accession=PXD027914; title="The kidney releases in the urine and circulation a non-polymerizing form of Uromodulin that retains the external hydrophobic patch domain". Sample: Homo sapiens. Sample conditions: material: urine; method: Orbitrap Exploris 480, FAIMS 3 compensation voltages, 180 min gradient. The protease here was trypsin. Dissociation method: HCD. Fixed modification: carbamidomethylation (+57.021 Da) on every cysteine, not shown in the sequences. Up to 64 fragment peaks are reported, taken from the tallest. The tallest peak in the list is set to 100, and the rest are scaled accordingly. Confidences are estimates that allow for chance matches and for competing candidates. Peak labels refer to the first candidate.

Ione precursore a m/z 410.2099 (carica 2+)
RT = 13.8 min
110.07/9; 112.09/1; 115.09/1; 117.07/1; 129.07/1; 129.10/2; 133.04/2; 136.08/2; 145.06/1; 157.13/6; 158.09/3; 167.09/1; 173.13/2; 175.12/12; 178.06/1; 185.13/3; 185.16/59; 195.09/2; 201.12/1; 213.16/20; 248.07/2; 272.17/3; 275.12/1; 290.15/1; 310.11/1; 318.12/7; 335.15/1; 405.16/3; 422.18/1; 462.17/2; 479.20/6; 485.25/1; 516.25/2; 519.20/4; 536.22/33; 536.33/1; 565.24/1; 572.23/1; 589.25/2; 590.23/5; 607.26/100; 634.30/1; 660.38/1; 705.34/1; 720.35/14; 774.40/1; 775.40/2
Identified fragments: 175.12 [y_1 +R], 335.15 [y_2 +C], 422.18 [y_3 +S], 479.20 [y_4 +G], 536.22 [y_5 +G], 607.26 [y_6 +A], 720.35 [y_7 +L], 213.16 [b_2 +VL], 158.09 [y_1-NH3], 318.12 [y_2-NH3], 405.16 [y_3-NH3], 462.17 [y_4-NH3], 519.20 [y_5-NH3], 589.25 [y_6-H2O], 590.23 [y_6-NH3], 185.16 [a_2], 117.07 [int(GS-CO)], 129.07 [int(AG)], 145.06 [int(GS)], 157.13 [int(LA-CO)], 185.13 [int(LA)], 248.07 [int(SC)], 112.09 [Imm-R-NH3], 133.04 [Imm-C(cam)]
Best candidate: VLAGGSCR
Posterior probability: 0.99
Molecular formula: C32H58N12O11S
Calculated monoisotopic mass: 818.4069 Da
Precursor error: -2.0 ppm
Backbone bonds with an ion: 7 of 7
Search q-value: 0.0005
Cleavage: one end was not made by the enzyme
Stretches of unproven order: none